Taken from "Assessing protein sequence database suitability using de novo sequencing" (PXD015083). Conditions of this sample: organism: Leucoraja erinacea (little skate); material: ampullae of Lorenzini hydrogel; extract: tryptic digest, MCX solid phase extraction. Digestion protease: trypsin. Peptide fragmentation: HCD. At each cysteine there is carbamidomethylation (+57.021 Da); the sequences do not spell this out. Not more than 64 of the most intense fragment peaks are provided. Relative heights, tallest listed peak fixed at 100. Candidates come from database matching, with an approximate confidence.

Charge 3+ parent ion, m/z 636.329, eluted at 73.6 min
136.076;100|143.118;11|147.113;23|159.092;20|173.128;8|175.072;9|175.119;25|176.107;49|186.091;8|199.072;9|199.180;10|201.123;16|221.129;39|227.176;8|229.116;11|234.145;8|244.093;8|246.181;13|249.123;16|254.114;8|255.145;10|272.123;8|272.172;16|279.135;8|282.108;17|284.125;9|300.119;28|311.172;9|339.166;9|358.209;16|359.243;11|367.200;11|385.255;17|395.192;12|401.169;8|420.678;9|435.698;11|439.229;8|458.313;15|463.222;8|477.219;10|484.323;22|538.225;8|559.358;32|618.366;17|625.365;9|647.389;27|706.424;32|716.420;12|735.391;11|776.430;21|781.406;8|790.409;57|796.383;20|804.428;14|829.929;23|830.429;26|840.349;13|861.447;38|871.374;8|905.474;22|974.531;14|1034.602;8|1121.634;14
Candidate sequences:
1. FTPSTDHSTNIFTVIAR [99%]
Explained intensity: 24% | Bond coverage: 9 of 16 | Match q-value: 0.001 | Protein: Ig-like domain-containing protein (Q6LBS8) | Residues the ladder does not order: F1-T2, S4-H7, T9-I11, I15-A16
Matched peaks:
136.076;100 none|143.118;11 none|147.113;23 none|159.092;20 none|173.128;8 none|175.072;9 none|175.119;25 y1|176.107;49 none|186.091;8 none|199.072;9 none|199.180;10 none|201.123;16 none|221.129;39 a2|227.176;8 none|229.116;11 none|234.145;8 none|244.093;8 none|246.181;13 none|249.123;16 b2|254.114;8 none|255.145;10 none|272.123;8 none|272.172;16 none|279.135;8 none|282.108;17 none|284.125;9 none|300.119;28 none|311.172;9 none|339.166;9 none|358.209;16 none|359.243;11 y3|367.200;11 none|385.255;17 none|395.192;12 none|401.169;8 int(PSTD)|420.678;9 none|435.698;11 none|439.229;8 none|458.313;15 y4|463.222;8 none|477.219;10 none|484.323;22 none|538.225;8 int(PSTDH)|559.358;32 y5|618.366;17 none|625.365;9 none|647.389;27 none|706.424;32 y6|716.420;12 none|735.391;11 none|776.430;21 none|781.406;8 y14^2|790.409;57 none|796.383;20 none|804.428;14 none|829.929;23 y15^2|830.429;26 y15^2 isotope|840.349;13 none|861.447;38 none|871.374;8 none|905.474;22 none|974.531;14 none|1034.602;8 y9|1121.634;14 y10